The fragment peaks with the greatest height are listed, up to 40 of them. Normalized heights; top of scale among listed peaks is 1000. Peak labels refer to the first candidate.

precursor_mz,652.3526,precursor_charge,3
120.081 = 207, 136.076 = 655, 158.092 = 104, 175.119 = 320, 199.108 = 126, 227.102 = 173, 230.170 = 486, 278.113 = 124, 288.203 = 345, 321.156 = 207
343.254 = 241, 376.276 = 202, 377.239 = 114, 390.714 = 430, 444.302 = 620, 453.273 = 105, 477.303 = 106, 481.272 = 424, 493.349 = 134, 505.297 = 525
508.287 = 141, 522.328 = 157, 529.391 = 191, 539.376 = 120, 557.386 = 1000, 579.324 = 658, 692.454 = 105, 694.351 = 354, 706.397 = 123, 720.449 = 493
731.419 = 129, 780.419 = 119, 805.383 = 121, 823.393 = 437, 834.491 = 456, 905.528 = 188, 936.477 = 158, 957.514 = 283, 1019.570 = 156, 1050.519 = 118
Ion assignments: 175.119: y(1) +R | 508.287: y(4) +GIY | 579.324: y(5) +A | 694.351: y(6) +D | 823.393: y(7) +E | 936.477: y(8) +I | 1050.519: y(9) +N | 343.254: b(1) +(tmt)-L | 444.302: b(2) +T | 557.386: b(3) +I | 720.449: b(4) +Y | 834.491: b(5) +N | 905.528: b(6) +A | 1019.570: b(7) +N | 158.092: y(1)-NH3 | 321.156: y(2)-NH3 | 805.383: y(7)-H2O | 539.376: b(3)-H2O | 529.391: a(3) | 692.454: a(4) | 278.113: internal-YN | 136.076: immonium Y | 230.170: intact tag
Best hit: (tmt)-LTIYNANIEDAGIYR [near certain, 99%]
Chemical formula: C85[13C]4H140N21[15N]O27 | Monoisotopic mass: 1954.0363 Da | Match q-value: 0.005 | Protein: Neural cell adhesion molecule 2 (Ncam2, Q6RKB3) | Residues: 78-92 | Organism: Rattus norvegicus | Precursor neutral mass: 1954.036 Da | Residues the ladder does not order: G12-Y14

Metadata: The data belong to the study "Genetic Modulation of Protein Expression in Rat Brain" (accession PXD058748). Organism of origin: Rattus norvegicus. The sample: material: whole brain. The protease here was trypsin. Instrument: Orbitrap Fusion, HCD.